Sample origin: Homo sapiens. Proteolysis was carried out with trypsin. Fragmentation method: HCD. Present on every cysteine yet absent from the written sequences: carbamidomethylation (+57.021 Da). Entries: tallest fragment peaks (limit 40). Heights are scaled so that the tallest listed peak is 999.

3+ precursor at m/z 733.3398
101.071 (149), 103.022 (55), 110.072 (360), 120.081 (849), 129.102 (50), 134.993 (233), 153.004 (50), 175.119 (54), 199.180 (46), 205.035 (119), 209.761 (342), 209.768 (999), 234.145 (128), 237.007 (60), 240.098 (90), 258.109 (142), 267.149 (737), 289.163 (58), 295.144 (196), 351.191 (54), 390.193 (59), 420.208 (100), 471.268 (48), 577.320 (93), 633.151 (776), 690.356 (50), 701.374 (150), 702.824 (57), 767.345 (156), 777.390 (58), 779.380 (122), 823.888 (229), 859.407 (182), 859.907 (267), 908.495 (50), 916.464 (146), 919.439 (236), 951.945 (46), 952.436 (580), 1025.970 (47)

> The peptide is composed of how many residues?
The peptide has 20 residues.

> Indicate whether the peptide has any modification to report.
Yes, the peptide carries deamidation on N14.

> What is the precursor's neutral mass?
Evaluating 3 × (m/z − 1.00728) gives 2196.998 Da.

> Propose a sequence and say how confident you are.
FFGEALEFNSHPSN(deam)SIGESK
Probability: 0.98

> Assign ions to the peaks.
- 234.15: y2+
- 420.21: y4+
- 267.15: y5++
- 919.44: y9+
- 702.82: y13++
- 767.35: y14++
- 823.89: y15++
- 859.41: y16++
- 952.44: y18++
- 1025.97: y19++
- 295.14: b2+
- 129.10: y1-H2O+
- 240.10: internal GEA-H2O
- 258.11: internal GEA
- 110.07: immonium H
- 120.08: immonium F
- 859.91: y16++ iso1

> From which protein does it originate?
Zinc finger protein 592 (ZNF592, Q92610), residues 237 to 256.

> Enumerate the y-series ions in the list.
y2, y4, y5, y9, y13, y14, y15, y16, y18 and y19.